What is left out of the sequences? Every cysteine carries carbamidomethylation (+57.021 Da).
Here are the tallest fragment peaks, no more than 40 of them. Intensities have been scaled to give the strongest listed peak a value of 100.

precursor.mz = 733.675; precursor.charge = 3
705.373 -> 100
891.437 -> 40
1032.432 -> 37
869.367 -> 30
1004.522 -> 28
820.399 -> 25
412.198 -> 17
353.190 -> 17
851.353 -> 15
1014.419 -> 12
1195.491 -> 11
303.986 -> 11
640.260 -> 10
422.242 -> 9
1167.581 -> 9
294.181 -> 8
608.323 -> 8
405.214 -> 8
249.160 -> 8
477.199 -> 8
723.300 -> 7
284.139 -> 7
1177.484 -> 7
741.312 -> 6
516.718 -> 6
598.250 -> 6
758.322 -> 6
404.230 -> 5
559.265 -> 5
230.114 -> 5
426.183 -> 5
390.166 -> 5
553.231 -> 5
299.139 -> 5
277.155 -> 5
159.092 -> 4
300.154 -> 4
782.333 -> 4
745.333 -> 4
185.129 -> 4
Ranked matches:
#1 SPYEYTQYYLADPWQFK 98%
Mods: none
Elemental formula: C107H139N21O30
Calculated monoisotopic mass: 2197.9997 Da
Protein's organism: Danio rerio
Residues whose order the peaks leave open: S1-E4, F16-K17
Interpreted peaks: immonium W = 159.092, int. LA = 185.129, int. TQ = 230.114, y2-NH3 = 277.155, int. PW = 284.139, y2 = 294.181, int. LAD = 300.154, y5++ = 353.190, int. PYE = 390.166, y3-H2O = 404.230, y3-NH3 = 405.214, int. PWQ = 412.198, y3 = 422.242, b4 = 477.199, int. PYEY = 553.231, int. PWQF = 559.265, y4 = 608.323, b5 = 640.260, y5 = 705.373, b6-H2O = 723.300, b6 = 741.312, int. PYEYTQ = 782.333, y6 = 820.399, b7-H2O = 851.353, b7 = 869.367, y7 = 891.437, y8 = 1004.522, b8-H2O = 1014.419, b8 = 1032.432, y9 = 1167.581, b9-H2O = 1177.484, b9 = 1195.491

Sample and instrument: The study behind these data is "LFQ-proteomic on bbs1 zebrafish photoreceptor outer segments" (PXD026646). The sample material stems from Danio rerio. Recorded for this sample: material: photoreceptor outer segments (retina); genotype: bbs1 knockout; time: adult, 5 months; extract: sucrose gradient enriched outer segments. The protease here was trypsin. Fragmentation: HCD; instrument: Q Exactive HF.